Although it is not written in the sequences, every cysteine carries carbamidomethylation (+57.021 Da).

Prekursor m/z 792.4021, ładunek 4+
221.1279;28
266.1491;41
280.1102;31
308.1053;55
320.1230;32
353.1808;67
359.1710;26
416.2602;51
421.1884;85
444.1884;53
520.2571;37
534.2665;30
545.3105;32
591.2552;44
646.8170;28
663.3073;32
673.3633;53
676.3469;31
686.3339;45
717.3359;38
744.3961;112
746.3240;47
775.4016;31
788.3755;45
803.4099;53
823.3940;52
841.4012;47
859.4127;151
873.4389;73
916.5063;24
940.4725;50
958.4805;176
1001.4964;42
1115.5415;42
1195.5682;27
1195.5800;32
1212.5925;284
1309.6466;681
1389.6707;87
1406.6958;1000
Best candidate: VLGGSSSEAAVPSVCFLVPPPNQEAQEAVAR (very likely)
Molecular formula: C137H220N38O46S
Intensity explained: 86%
Bond coverage: 13 of 30
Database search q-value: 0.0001
Neutral mass: 3165.579 Da
Order not shown by the fragments: V1-E8, P12-V18, Q26-E27, A28-R31
Ions assigned: y(4) 416.26; y(6) +QE 673.36; y(7) +A 744.40; y(8) +E 873.44; y(9) +Q 1001.50; y(10) +N 1115.54; y(11) +P 1212.59; y(12) +P 1309.65; y(13) +P 1406.70; b(8) 717.34; b(9) +A 788.38; b(10) +A 859.41; b(11) +V 958.48; y(11)-NH3 1195.57; y(12)-NH3²⁺ 646.82; y(13)-NH3 1389.67; b(10)-H2O 841.40; b(11)-H2O 940.47; internal-CF-CO 280.11; internal-CF 308.11; internal-CFL 421.19; internal-PSVC 444.19; internal-VCFL 520.26; internal-PPPNQ 534.27; internal-PSVCF 591.26; internal-PPPNQE 663.31

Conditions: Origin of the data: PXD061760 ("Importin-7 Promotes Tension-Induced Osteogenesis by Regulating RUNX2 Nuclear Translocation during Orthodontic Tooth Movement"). Material from Rattus norvegicus was analysed. Conditions of this sample: material: bone marrow mesenchymal stem cells (lysate); pull-down: IgG control; extract: immunoprecipitate. Proteins were proteolysed with trypsin. These spectra were measured on Q Exactive. These are deconvoluted peaks, so an ion of higher charge, the precursor included, can appear at its 1+ m/z.